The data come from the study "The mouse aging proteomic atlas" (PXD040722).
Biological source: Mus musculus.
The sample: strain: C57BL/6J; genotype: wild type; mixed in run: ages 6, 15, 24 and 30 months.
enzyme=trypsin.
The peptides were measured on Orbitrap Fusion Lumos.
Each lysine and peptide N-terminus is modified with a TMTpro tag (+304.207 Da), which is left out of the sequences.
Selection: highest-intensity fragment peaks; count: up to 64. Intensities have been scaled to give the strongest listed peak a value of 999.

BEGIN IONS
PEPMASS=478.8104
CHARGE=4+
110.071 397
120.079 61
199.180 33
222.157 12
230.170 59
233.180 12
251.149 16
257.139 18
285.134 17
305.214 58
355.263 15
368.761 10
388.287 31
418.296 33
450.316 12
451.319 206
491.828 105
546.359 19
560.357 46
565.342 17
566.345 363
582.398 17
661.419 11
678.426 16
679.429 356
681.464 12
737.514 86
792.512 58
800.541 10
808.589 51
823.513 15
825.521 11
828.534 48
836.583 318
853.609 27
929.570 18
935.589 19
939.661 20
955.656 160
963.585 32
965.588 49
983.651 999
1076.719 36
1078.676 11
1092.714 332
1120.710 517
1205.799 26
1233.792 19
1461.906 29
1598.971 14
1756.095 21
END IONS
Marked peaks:
m/z 451.319: y1
m/z 566.345: y2
m/z 679.429: y3
m/z 792.512: y4
m/z 929.570: y5
m/z 737.514: b1
m/z 836.583: b2
m/z 983.651: b3
m/z 1120.710: b4
m/z 1233.792: b5
m/z 1461.906: b7
m/z 661.419: y3-H2O
m/z 808.589: a2
m/z 955.656: a3
m/z 1092.714: a4
m/z 1205.799: a5
m/z 251.149: internal-HI
m/z 257.139: internal-FH-CO
m/z 285.134: internal-FH
m/z 110.071: imm H
m/z 120.079: imm F
m/z 305.214: intact tag
Rank 1: KVFHILDK (confident, 99%)
Modifications: only the fixed ones
Chemical formula: C72[13C]21H153N15[15N]6O20
Precursor mass error: -0.1 ppm
Explained intensity: 84%
Cleavages seen: 7 of 7
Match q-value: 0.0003
Protein: Parvalbumin alpha (Pvalb, P32848)
Organism: Mus musculus
Order not shown by the fragments: none